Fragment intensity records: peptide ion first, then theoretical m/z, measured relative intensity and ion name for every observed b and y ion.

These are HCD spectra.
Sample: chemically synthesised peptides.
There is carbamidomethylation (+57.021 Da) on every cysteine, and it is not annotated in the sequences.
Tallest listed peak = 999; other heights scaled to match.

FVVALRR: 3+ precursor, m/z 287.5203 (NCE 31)
175.119	999	y1
258.174	110	y4(2+)
307.708	739	y5(2+)
357.243	360	y6(2+)
444.304	50	y3
515.341	150	y4
614.410	40	y5

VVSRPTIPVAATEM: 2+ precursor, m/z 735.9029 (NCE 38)
150.058	200	y1
199.144	110	b2
279.101	70	y2
286.176	10	b3
377.235	80	b7(2+)
380.149	70	y3
425.761	629	b8(2+)
442.277	190	b4
475.295	70	b9(2+)
510.814	90	b10(2+)
539.330	20	b5
546.332	20	b11(2+)
640.378	150	b6
718.344	20	y7
753.462	999	b7
850.515	40	b8
949.583	460	b9
1020.620	300	b10
1091.657	190	b11
1192.705	50	b12
1272.662	40	y12
1321.747	10	b13

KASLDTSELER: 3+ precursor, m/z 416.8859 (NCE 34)
175.119	509	y1
200.139	60	b2
209.126	20	y3(2+)
287.171	60	b3
304.162	260	y2
400.255	100	b4
417.246	999	y3
515.282	210	b5
546.288	430	y4
633.320	290	y5
734.368	40	y6

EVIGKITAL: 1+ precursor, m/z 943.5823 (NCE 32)
203.139	20	y2
229.118	609	b2
342.202	250	b3
399.224	150	b4
527.319	320	b5
545.366	110	y5
602.387	240	y6
640.403	999	b6
715.471	150	y7
741.451	320	b7
812.488	210	b8

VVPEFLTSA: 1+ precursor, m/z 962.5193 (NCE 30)
177.087	80	y2
199.144	60	b2
278.135	240	y3
296.197	50	b3
425.239	70	b4
538.287	130	y5
572.308	230	b5
685.392	170	b6
764.383	999	y7

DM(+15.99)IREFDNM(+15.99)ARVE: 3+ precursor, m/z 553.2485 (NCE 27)
148.060	370	y1
247.129	110	y2
263.070	490	b2
266.631	40	b4(2+)
311.155	100	y5(2+)
331.152	70	b5(2+)
368.176	230	y6(2+)
376.154	40	b3
403.230	300	y3
404.687	40	b6(2+)
425.690	40	y7(2+)
462.200	190	b7(2+)
474.267	999	y4
499.224	60	y8(2+)
519.221	210	b8(2+)
532.255	909	b4
592.739	210	b9(2+)
621.302	310	y5
641.796	310	y10(2+)
661.297	190	b5
698.338	779	y11(2+)
706.308	120	b11(2+)
735.345	230	y6
755.842	100	b12(2+)
808.366	100	b6
850.372	100	y7
923.393	250	b7
1037.436	120	b8

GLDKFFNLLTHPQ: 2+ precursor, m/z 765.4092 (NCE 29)
147.076	909	y1
171.113	110	b2
244.129	999	y2
381.188	150	y3
414.235	100	b4
482.236	90	y4
561.303	210	b5
595.320	140	y5
622.843	160	y10(2+)
643.848	130	b11(2+)
680.356	220	y11(2+)
822.447	190	y7
969.515	360	y8
1116.584	470	y9
1286.689	370	b11

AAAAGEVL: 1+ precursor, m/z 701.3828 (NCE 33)
132.102	80	y1
143.081	240	b2
214.119	899	b3
231.170	250	y2
285.156	410	b4
342.177	280	b5
360.213	20	y3
417.234	20	y4
471.220	999	b6
488.271	40	y5
559.309	30	y6
570.288	220	b7